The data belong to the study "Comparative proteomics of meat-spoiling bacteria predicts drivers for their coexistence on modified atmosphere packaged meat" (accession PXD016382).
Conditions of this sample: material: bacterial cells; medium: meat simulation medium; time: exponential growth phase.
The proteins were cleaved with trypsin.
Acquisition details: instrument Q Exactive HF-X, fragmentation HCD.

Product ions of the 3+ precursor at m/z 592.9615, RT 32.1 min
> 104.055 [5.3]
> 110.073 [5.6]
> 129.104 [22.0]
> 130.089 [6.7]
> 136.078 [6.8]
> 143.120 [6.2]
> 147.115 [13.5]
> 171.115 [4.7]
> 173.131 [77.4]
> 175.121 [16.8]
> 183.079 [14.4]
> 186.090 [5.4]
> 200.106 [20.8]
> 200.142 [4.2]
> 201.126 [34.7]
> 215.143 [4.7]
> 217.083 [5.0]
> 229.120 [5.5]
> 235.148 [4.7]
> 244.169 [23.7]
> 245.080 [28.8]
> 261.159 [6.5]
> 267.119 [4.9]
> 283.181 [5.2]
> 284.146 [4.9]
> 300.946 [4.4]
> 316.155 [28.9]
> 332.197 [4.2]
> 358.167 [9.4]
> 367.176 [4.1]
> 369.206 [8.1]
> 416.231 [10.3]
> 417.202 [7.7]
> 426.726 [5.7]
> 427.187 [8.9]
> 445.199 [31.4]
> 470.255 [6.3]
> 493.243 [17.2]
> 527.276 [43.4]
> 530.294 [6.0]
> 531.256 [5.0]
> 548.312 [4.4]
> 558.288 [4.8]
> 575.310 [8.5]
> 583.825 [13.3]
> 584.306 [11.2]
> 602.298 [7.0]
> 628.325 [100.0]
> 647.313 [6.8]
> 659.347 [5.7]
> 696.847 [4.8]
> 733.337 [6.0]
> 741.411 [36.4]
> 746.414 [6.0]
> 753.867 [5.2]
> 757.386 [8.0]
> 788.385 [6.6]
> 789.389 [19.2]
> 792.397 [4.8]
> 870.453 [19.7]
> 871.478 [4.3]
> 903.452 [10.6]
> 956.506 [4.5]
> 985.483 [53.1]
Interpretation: AQANVDEEKAM[Oxidation]ELANK
Confidence: probable, 90%
Mods: oxidation on M11; Monoisotopic mass: 1775.8360 Da; Mass error: +15.0 ppm; Matched intensity: 18%; Bond coverage: 8 of 15; Protein: Signal recognition particle protein (ffh, A0A1D2K7G6); Measured neutral mass: 1775.863 Da; Residues the ladder does not order: A1-Q2, D6-K9, A10-L13
Matched peaks:
immonium M: 104.055
y(1)-H2O: 129.104
y(1)-NH3: 130.089
y(1): 147.115
b(2)-NH3: 183.079
b(2): 200.106
y(2): 261.159
y(3): 332.197
b(4)-H2O: 367.176
b(9)++: 493.243
y(11)++: 647.313
y(12)++: 696.847
y(13)++: 753.867
y(14)-CH4SO++: 757.386
y(14)++: 789.389
y(7): 792.397